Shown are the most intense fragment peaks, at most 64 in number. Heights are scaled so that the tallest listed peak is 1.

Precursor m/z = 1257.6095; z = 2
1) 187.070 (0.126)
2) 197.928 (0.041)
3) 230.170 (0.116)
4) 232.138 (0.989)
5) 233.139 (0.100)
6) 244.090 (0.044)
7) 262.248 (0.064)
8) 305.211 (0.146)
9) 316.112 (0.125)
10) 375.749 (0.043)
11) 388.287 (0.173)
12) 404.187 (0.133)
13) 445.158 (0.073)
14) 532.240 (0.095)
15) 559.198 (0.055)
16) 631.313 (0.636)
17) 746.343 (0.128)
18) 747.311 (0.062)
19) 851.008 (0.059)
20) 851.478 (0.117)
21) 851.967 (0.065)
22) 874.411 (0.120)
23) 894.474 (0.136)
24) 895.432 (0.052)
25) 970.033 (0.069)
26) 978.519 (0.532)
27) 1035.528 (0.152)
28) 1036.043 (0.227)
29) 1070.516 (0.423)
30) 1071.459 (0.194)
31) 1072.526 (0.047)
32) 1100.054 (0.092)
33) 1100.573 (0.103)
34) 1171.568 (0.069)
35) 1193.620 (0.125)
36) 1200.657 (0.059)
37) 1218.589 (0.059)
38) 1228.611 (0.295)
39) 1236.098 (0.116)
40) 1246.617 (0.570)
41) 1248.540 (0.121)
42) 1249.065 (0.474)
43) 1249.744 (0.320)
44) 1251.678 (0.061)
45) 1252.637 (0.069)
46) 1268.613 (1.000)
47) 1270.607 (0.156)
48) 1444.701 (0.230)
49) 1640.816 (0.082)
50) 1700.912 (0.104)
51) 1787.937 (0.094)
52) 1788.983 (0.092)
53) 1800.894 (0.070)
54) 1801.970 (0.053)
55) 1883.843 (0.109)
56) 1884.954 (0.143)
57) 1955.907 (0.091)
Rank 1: [Acetyl]-SGEENPASK[TMTpro]PTPVQDVQGDGR, almost certain
PTMs: acetylation on the N-terminus and a TMTpro tag on K9
Elemental formula: C98[13C]7H169N29[15N]2O40
Precursor mass error: -10.9 ppm
Share of listed intensity explained: 64%
Bonds covered: 15 of 20
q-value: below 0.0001
Source protein: Platelet-activating factor acetylhydrolase IB subunit alpha1 (PAFAH1B3, Q15102)
Protein positions: 2-22
Neutral mass: 2513.204 Da
Peak annotations:
y12+: 1268.613
y2+: 232.138
y6+: 631.313
b9+: 1246.617
y16++: 978.519
y10+: 1070.516
b9-H2O+: 1228.611
b11+: 1444.701
y17++: 1035.528
cleaved tag: 305.211
y14++: 894.474
y4+: 404.187
y7+: 746.343
b2+: 187.070
b3+: 316.112
y8+: 874.411
y13+: 1700.912
y5+: 532.240
y14+: 1787.937
y18++: 1100.054
b13+: 1640.816
b4+: 445.158
y11+: 1171.568
b5+: 559.198
int(EN): 244.090

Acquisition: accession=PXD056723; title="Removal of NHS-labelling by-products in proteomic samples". The study covers Homo sapiens and Bos taurus. Proteins were proteolysed with trypsin. These are HCD spectra acquired on Orbitrap Ascend.